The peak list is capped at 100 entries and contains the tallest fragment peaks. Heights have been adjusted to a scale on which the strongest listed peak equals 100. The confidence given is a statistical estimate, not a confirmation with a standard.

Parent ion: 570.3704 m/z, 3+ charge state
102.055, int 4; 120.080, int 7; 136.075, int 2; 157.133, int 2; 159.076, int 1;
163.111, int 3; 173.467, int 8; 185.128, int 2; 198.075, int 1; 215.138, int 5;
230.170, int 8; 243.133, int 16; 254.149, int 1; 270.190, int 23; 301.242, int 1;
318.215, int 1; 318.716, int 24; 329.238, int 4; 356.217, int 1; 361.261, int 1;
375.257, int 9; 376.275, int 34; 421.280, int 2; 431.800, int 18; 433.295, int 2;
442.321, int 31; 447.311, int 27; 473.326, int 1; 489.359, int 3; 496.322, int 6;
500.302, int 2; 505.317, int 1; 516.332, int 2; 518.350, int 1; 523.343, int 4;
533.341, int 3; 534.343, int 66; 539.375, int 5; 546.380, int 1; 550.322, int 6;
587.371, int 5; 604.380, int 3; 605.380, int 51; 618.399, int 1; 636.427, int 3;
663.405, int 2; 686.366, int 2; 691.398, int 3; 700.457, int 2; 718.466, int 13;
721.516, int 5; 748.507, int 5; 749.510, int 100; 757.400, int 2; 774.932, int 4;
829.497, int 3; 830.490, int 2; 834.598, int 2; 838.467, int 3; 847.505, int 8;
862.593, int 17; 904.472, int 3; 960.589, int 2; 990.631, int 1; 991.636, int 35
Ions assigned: 376.275: y_1 +K[TMT6plex], 447.311: y_2 +A, 534.343: y_3 +S, 605.380: y_4 +A, 718.466: y_5 +L, 847.505: y_6 +E, 960.589: y_7 +L, 329.238: b_1 +[TMT6plex]-V, 442.321: b_2 +L, 539.375: b_3 +P, 636.427: b_4 +P, 749.510: b_5 +L, 862.593: b_6 +L, 991.636: b_7 +E, 516.332: y_3-H2O, 587.371: y_4-H2O, 700.457: y_5-H2O, 829.497: y_6-H2O, 301.242: a_1, 721.516: a_5, 834.598: a_6, 157.133: internal LA-CO, 159.076: internal AS, 185.128: internal LA, 215.138: internal LE-CO, 243.133: internal LE, 356.217: internal LLE, 421.280: internal LPPL, 550.322: internal PPLLE, 663.405: internal PPLLEL, 102.055: imm(E), 230.170: cleaved tag
Proposed peptide: [TMT6plex]-VLPPLLELASAK[TMT6plex] (0.99)
PTMs: a TMT 6/10/11-plex tag on the N-terminus and a TMT 6/10/11-plex tag on K12; Chemical formula: C75[13C]8H143N15[15N]2O20; Precursor error: -0.6 ppm; Explained intensity: 76%; Bond coverage: 11 of 11; Protein: Importin N-terminal domain-containing protein (CTHT_0048920, G0SB52); Order not fixed by the main ion series: none

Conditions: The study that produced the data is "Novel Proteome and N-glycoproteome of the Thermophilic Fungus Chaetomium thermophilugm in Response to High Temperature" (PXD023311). Species of origin: Thermochaetoides thermophila. Cleavage enzyme: trypsin. Precursors were fragmented using HCD; instrument: Q Exactive Plus.